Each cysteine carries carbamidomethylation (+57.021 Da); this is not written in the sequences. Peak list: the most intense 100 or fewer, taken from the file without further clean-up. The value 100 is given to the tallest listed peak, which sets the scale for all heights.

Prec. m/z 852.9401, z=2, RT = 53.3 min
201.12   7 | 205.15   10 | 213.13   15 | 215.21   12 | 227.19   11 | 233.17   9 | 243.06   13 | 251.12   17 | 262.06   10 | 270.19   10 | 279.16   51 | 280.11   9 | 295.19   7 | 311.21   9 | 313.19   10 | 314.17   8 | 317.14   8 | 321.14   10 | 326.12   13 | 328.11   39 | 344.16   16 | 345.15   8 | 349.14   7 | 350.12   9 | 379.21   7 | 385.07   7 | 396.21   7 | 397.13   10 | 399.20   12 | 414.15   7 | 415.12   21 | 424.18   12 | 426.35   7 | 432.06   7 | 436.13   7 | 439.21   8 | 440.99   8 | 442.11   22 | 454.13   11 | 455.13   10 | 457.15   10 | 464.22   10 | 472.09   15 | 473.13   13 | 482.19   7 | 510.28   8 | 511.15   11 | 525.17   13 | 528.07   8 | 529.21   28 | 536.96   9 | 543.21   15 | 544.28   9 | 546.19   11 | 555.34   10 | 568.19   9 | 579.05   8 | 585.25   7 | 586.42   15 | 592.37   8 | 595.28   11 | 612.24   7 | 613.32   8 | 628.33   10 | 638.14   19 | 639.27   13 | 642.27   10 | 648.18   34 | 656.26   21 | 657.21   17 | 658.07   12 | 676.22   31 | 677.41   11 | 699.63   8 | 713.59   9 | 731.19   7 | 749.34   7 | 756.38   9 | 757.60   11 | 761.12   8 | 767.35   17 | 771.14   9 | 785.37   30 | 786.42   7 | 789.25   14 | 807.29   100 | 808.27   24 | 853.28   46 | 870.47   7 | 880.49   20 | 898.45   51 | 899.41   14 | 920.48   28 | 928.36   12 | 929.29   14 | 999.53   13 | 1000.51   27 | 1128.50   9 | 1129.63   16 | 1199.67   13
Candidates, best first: {"AKIETIELPDDSGGFL": "99%"}
PTMs: none
Explained intensity: 35%
Bond coverage: 9 of 15
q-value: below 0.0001
Organism: Bacillus subtilis
Observed mass: 1703.866 Da
Marked peaks: 279.16 is y2; 295.19 is b3-H2O; 313.19 is b3; 414.15 is a4; 424.18 is b4-H2O; 442.11 is b4; 525.17 is b5-H2O; 543.21 is b5; 595.28 is y6; 613.32 is b11(2+); 628.33 is a6; 656.26 is b6; 767.35 is b7-H2O; 785.37 is b7; 786.42 is b7 13C; 789.25 is y8-H2O; 807.29 is y8; 808.27 is y8 13C; 870.47 is a8; 880.49 is b8-H2O; 898.45 is b8; 899.41 is b8 13C; 920.48 is y9

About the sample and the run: In terms of species, the sample is from Bacillus subtilis subsp. subtilis NCIB 3610 = ATCC 6051 = DSM 10. Recorded for this sample: strain: NCIB 3610; material: pellicle biofilm cells; time: 32 h. Peptides were produced with trypsin as the protease. Method used for fragmentation: HCD. Fragment masses are of low resolution, good to about 0.5 m/z.